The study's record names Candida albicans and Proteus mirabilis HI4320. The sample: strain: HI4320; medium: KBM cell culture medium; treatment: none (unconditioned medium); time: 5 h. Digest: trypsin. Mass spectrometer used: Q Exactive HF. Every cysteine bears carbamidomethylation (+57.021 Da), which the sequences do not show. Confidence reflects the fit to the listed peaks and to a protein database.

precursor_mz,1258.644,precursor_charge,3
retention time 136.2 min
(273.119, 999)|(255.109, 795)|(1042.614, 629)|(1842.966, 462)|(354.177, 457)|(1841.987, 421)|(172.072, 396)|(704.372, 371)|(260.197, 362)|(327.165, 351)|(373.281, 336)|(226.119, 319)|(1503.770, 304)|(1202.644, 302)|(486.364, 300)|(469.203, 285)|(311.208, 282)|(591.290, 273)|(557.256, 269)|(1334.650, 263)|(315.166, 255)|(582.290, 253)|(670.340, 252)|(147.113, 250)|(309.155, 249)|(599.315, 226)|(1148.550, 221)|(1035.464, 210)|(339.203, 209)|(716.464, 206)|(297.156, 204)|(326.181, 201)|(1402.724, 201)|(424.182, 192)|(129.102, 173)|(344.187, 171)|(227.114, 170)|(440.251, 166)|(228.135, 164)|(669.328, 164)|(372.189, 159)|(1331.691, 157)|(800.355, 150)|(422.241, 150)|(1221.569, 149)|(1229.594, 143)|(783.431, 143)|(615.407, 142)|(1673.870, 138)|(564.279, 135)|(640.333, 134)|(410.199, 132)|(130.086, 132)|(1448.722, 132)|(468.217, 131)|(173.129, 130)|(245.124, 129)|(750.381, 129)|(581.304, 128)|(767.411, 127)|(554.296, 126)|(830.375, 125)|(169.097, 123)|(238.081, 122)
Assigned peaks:
147.113  y1 +K
260.197  y2 +L
373.281  y3 +L
486.364  y4 +I
615.407  y5 +E
1042.614  y9
1202.644  y10 +C
1331.691  y11 +E
1402.724  y12 +A
1503.770  y13 +T
1673.870  y15 +GI
172.072  b2 +GN
273.119  b3 +T
372.189  b4 +V
599.315  b6 +NL
1229.594  b12
129.102  y1-H2O
130.086  y1-NH3
255.109  b3-H2O
354.177  b4-H2O
468.217  b5-H2O
469.203  b5-NH3
581.304  b6-H2O
582.290  b6-NH3
767.411  b8-H2O
245.124  a3
169.097  PA internal
226.119  PAG internal
228.135  NL internal
297.156  NTV-H2O internal
309.155  PTQ-H2O internal
315.166  NTV internal
327.165  PTQ internal
339.203  QLP internal
440.251  PAGIT internal
557.256  PTQTE internal
591.290  PVEHQ internal
670.340  PTQTEI internal
704.372  PVEHQL internal
Sequence: GNTVNLSVGYSHPVEHQLPAGITAECPTQTEILLK
Assignment confidence: confident, 99%
Chemical formula: C165H265N45O54S | Monoisotopic mass: 3772.9094 Da | Cleavages seen: 16 of 34 | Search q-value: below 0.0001 | Protein match: Large ribosomal subunit protein uL6 (rplF, B4F1J9) | Observed mass: 3772.910 Da | Residues the ladder does not order: G1-N2, N5-L6, S7-H12, P13-A20, G21-I22, P27-T30